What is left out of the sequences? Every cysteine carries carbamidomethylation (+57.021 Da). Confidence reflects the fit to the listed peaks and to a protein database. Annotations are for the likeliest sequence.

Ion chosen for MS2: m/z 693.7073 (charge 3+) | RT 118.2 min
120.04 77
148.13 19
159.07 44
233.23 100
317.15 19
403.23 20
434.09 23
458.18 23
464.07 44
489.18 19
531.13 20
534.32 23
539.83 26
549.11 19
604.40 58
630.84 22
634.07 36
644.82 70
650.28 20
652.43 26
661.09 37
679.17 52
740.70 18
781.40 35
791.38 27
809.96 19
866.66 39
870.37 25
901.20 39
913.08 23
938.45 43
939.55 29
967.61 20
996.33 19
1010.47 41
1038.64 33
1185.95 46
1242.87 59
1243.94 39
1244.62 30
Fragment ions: imm(F) at 120.04, a2 at 233.23, y7^2 at 434.09, y15^3 at 539.83, y18^3 at 644.82, y5 at 652.43, y7 at 866.66, y8 at 967.61, y9 at 1038.64, y10 at 1185.95, y11 at 1242.87, y11 13C at 1243.94
Peptide: FLN[Deamidated]SGGFIGFATTIHQIVR, probability 50%; something unlisted, probability 50%
Precursor neutral mass: 2078.100 Da

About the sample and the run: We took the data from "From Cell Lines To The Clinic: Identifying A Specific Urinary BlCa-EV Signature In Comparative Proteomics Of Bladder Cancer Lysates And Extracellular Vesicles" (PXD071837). The sample comes from Homo sapiens. The sample was digested using trypsin. The instrument was Orbitrap Eclipse, and the fragmentation method was HCD. Fragments were measured at unit resolution, so match them within 0.5 m/z.